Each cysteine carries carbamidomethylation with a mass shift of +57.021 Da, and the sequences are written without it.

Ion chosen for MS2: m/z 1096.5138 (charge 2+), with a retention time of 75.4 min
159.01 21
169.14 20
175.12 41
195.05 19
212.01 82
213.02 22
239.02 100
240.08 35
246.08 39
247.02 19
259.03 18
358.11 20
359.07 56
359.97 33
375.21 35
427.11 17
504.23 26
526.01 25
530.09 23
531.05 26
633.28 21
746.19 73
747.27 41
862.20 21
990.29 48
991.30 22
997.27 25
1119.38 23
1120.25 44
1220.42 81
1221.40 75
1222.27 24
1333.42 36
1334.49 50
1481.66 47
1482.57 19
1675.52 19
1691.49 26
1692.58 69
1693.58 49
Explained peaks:
1220.42 y10
1221.40 y10 isotope
746.19 y6
1692.58 y14
1693.58 y14 isotope
990.29 y8
747.27 y6 isotope
175.12 y1
246.08 y2
1333.42 y11
375.21 y3
504.23 y4
1119.38 y9
991.30 y8 isotope
633.28 y5
358.11 a4 or y3-NH3
1675.52 y14-NH3
Peptide: VTGQNPN(deam)FLTEEDIEEEAR (confidence 0.20) / VTGQ(deam)NPNFLTEEDIEEEAR (confidence 0.10) / VTGQN(deam)PNFLTEEDIEEEAR (confidence 0.10)
The fragments leave the site open.
Precursor neutral mass: 2191.013 Da

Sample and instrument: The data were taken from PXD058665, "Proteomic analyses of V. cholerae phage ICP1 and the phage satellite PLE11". Species listed for the study: Vibrio cholerae O1 biovar El Tor str. N16961 and Vibrio phage ICP1_2006_E. The study asks whether the phage satellite PLE11 builds hybrid tails from its own and ICP1 phage tail proteins. Purified virions from ICP1 infection of PLE-negative Vibrio cholerae (ICP1 virions) and of PLE11-positive V. cholerae (PLE11 virions) were analysed by gel-based proteomics to find their structural protein composition. Experimental condition: strain: ICP1_2006_Dha_E deltaCRISPR deltacas2-3; material: purified ICP1 virions; genotype: PLE-negative host; treatment: infection with ICP1_2006_Dha_E deltaCRISPR deltacas2-3 at MOI 2.5. The peptides come from proteins digested with trypsin. Spectra were recorded on Orbitrap Fusion Lumos using HCD fragmentation. Fragment masses are of low resolution, good to about 0.5 m/z.